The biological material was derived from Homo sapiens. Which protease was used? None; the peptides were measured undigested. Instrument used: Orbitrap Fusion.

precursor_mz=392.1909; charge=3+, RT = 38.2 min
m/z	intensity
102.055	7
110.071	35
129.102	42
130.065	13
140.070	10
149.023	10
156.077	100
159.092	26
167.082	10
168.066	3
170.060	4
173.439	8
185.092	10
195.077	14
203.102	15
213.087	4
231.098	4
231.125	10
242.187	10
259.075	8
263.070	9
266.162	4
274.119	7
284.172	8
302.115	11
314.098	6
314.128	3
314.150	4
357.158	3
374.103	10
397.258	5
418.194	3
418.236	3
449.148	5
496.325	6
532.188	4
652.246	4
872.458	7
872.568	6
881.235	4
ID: TEM[Oxidation]DWVLKH
Posterior probability: 99%
Mods: oxidation on M3
Formula: C52H79N13O16S
Calculated monoisotopic mass: 1173.5488 Da
Precursor error: +1.7 ppm
Share of listed intensity explained: 56%
Bond coverage: 5 of 8
Protein: Heterogeneous nuclear ribonucleoprotein F (HNRNPF, P52597)
Precursor neutral mass: 1173.551 Da
Stretches of unproven order: T1-E2, M3-W5
Ion assignments:
* 156.077 = y1
* 110.071 = immonium H
* 159.092 = immonium W
* 203.102 = a2
* 302.115 = int. DW
* 242.187 = int. LK
* 263.070 = int. M[Oxidation]D
* 284.172 = y2
* 102.055 = immonium E
* 274.119 = int. DW-CO
* 496.325 = y4
* 449.148 = int. M[Oxidation]DW
* 397.258 = y3
* 266.162 = y2-H2O
* 231.098 = b2
* 213.087 = b2-H2O